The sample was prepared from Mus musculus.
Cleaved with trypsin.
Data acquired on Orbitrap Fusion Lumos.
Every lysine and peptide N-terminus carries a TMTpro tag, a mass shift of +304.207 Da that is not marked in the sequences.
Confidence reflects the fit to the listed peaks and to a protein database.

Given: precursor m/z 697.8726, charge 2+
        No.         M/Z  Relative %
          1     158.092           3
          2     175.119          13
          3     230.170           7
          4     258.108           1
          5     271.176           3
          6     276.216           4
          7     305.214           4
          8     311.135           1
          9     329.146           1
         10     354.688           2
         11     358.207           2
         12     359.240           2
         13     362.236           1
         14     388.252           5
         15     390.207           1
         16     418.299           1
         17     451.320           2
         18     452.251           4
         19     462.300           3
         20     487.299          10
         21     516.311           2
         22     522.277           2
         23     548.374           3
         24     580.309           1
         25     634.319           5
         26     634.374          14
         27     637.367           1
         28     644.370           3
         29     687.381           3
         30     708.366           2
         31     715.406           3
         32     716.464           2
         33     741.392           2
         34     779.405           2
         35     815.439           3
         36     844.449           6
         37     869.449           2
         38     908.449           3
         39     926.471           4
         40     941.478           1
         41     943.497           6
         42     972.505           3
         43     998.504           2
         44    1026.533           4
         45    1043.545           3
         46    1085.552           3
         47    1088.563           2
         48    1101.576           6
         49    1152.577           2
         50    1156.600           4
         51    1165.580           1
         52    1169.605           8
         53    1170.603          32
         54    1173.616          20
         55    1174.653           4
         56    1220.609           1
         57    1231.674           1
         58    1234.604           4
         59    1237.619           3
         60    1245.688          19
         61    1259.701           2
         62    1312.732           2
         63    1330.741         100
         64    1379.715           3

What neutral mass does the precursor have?
First m/z − 1.00728, then × 2: 1393.731 Da.

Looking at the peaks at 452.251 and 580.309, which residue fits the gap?
Taking the difference yields 128.058, in agreement with glutamine (Q), residue mass 128.059.

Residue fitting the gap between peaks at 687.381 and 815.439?
The spacing comes out at 128.058. That corresponds to glutamine (Q), residue mass 128.059.

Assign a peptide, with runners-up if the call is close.
M[Oxidation]QQAEQALR
Posterior probability: 99%

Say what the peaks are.
y1-NH3 (158.09), y1 (175.12), y2-NH3 (271.18), cleaved tag (305.21), y3 (359.24), b1 (452.25), y4 (487.30), b2-CH4SO (516.31), b2 (580.31), b3-CH4SO (644.37), y6 (687.38), b3 (708.37), b4-CH4SO (715.41), b4 (779.41), y7 (815.44), b5-CH4SO (844.45), b5 (908.45), y8-NH3 (926.47), y8 (943.50), b6-CH4SO (972.51), b7-CH4SO (1043.55)